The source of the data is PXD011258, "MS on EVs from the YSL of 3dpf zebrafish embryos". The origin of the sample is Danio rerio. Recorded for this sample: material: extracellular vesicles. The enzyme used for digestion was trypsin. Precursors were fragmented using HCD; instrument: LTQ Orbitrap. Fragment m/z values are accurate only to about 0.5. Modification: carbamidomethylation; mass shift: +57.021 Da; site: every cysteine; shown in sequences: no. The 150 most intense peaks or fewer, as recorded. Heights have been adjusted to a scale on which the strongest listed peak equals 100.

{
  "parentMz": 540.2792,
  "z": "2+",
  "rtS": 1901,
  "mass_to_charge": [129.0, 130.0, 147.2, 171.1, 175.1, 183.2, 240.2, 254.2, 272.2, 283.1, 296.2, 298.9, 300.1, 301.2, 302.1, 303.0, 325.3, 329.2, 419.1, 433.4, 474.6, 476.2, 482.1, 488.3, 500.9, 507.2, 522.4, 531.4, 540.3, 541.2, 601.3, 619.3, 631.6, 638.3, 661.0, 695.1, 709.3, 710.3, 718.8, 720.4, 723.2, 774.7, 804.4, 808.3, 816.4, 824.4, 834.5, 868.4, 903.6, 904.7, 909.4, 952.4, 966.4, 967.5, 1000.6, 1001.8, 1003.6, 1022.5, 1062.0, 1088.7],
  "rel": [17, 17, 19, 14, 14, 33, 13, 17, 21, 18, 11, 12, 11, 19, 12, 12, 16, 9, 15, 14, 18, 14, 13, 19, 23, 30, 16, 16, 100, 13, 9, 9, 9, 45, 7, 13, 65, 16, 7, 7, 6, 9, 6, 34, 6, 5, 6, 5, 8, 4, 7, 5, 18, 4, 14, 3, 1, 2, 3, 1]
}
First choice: IGTVAMSSSAR (0.99)
Formula: C43H78N14O16S
Monoisotopic mass: 1078.5441 Da
Precursor error: -0.2 ppm
Share of listed intensity explained: 35%
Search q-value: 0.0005
Protein: Mediator of RNA polymerase II transcription subunit 20 (med20, Q6DBX1)
Residues: 123-133
Protein's organism: Danio rerio
Precursor neutral mass: 1078.544 Da
Explained peaks: 171.1 is b2, 175.1 is y1, 254.2 is b3-H2O, 272.2 is b3, 507.2 is y5, 531.4 is precursor-H2O++, 638.3 is y6, 709.3 is y7, 710.3 is y7 13C, 808.3 is y8, 816.4 is b9-H2O, 834.5 is b9, 909.4 is y9, 966.4 is y10, 967.5 is y10 13C